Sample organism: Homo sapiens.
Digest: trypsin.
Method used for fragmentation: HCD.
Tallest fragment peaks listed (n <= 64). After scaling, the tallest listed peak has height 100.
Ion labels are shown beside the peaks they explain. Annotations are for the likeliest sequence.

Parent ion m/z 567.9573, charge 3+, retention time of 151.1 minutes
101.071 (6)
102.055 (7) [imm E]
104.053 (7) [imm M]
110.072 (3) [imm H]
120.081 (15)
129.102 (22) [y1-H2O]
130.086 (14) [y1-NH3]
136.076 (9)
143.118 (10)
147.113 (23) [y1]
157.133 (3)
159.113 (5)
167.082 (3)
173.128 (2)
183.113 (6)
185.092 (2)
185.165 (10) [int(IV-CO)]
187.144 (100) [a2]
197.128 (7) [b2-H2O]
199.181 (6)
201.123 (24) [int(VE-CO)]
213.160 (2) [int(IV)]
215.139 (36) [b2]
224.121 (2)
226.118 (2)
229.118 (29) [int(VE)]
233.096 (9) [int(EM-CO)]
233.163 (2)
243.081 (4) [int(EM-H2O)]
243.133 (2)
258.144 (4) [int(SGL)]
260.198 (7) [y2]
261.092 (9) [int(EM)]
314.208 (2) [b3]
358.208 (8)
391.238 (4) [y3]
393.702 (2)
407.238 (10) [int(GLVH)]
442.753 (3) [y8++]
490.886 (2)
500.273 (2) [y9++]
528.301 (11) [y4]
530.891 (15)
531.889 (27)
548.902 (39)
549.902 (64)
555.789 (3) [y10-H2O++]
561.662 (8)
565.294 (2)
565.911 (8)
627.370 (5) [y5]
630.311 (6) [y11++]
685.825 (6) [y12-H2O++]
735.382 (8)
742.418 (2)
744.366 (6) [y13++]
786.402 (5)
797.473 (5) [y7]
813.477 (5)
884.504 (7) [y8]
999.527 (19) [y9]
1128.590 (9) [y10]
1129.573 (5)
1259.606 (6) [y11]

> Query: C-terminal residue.
Lysine, written K.

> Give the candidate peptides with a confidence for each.
TIVEMEN(+0.98)SGLVHMLK - almost certain, 99%

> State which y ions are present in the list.
y1, y2, y3, y4, y5, y7, y8, y9, y10, y11 and y13.